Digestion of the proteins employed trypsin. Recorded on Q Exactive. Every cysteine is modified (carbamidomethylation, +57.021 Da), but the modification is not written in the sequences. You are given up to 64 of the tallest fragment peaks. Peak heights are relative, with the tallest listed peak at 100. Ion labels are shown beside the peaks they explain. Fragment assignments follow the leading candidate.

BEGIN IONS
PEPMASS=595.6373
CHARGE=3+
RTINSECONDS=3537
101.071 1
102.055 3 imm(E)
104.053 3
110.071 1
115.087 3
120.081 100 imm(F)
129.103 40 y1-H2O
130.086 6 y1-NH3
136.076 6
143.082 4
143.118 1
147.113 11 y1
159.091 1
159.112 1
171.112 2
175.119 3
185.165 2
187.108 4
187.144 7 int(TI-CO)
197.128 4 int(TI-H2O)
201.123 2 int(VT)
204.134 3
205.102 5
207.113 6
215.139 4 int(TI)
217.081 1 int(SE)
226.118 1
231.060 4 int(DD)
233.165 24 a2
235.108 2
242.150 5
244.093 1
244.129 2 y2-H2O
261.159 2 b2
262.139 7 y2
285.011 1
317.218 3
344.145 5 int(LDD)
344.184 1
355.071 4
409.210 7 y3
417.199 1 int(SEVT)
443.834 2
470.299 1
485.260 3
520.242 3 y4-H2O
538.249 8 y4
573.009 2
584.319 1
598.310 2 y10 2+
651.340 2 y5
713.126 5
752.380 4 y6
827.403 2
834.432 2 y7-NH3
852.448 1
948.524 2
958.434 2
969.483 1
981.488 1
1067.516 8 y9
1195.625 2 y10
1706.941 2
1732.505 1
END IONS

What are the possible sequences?
FLDDVKSEVTIEFDK
Probability: 0.99

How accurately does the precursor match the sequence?
Calc. m/z 595.6366, error +1.2 ppm.

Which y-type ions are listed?
y1, y2, y3, y4, y5, y6, y9 and y10.

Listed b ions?
b2.

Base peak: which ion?
m/z: 120.081 | Ion: imm(F) | Description: the immonium ion of phenylalanine